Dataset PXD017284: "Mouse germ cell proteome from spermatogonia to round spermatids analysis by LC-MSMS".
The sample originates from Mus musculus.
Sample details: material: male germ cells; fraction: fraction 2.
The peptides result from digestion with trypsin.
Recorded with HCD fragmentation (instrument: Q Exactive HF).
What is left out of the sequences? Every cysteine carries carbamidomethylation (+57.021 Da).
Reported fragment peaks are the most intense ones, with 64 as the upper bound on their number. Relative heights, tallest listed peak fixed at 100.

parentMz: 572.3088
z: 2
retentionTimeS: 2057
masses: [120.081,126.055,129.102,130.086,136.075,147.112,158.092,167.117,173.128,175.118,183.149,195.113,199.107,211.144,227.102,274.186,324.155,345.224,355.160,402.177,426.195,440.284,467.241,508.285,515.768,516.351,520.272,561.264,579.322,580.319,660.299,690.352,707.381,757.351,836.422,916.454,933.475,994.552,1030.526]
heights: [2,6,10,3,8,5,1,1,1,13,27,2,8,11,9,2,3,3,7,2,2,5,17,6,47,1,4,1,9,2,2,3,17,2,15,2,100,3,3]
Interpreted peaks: 175.118 [y1], 274.186 [y2], 345.224 [y3], 508.285 [y4], 579.322 [y5], 707.381 [y6], 836.422 [y7], 933.475 [y8], 467.241 [y8(2+)], 1030.526 [y9], 515.768 [y9(2+)], 211.144 [b2], 158.092 [y1-NH3], 690.352 [y6-NH3], 916.454 [y8-NH3], 183.149 [a2], 167.117 [internal PP-CO], 195.113 [internal PP], 199.107 [internal PE-CO], 227.102 [internal PE], 324.155 [internal PPE], 355.160 [internal PEQ], 426.195 [internal PEQA], 660.299 [internal PEQAYA], 136.075 [Imm-Y]
Top candidate: LPPEQAYAVR - firm
PTMs: none | Theoretical neutral mass: 1142.6084 Da | Share of listed intensity explained: 87% | Cleavages seen: 9 of 9 | Source protein: Transcription initiation factor TFIID subunit 7-like (Taf7l, Q9D3R9) | Location: 114-123 | Taxon: Mus musculus | Neutral mass: 1142.603 Da